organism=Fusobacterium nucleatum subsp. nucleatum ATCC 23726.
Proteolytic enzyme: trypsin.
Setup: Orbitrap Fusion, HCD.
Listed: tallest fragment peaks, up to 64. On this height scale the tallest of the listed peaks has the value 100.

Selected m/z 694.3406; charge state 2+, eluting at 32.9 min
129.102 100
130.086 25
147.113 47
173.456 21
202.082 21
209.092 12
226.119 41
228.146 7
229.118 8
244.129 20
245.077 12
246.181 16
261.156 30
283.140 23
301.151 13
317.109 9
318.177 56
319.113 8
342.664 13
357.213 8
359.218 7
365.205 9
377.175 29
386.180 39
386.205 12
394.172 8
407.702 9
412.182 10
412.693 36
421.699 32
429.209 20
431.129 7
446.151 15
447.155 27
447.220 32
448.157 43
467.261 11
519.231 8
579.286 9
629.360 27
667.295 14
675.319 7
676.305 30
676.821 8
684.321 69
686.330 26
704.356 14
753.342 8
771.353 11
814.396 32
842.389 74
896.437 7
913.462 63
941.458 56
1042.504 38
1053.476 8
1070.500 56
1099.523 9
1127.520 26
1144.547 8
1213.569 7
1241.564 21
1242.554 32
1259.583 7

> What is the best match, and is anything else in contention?
RAHGFDSAVEGNK
Match confidence: 0.99
Lower-ranked matches: none close

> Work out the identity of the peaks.
147.113 [y1+]; 261.156 [y2+]; 318.177 [y3+]; 447.220 [y4+]; 704.356 [y7+]; 228.146 [b2+]; 365.205 [b3+]; 684.321 [b6+]; 342.664 [b6++]; 771.353 [b7+]; 386.180 [b7++]; 842.389 [b8+]; 421.699 [b8++]; 941.458 [b9+]; 1070.500 [b10+]; 1127.520 [b11+]; 1241.564 [b12+]; 129.102 [y1-H2O+]; 130.086 [y1-NH3+]; 244.129 [y2-NH3+]; 301.151 [y3-NH3+]; 429.209 [y4-H2O+]; 1213.569 [y12-H2O+]; 667.295 [b6-NH3+]; 753.342 [b7-H2O+]; 377.175 [b7-H2O++]; 412.693 [b8-H2O++]; 1053.476 [b10-NH3+]; 814.396 [a8+]; 913.462 [a9+]; 1042.504 [a10+]; 1099.523 [a11+]; 229.118 [internal VE]

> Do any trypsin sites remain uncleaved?
Total missed: 1 (after R1).

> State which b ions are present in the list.
b2, b3, b6, b7, b8, b9, b10, b11 and b12.

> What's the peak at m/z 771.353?
It is b7+ at m/z 771.353: the first 7 residues (RAHGFDS), charge 1+.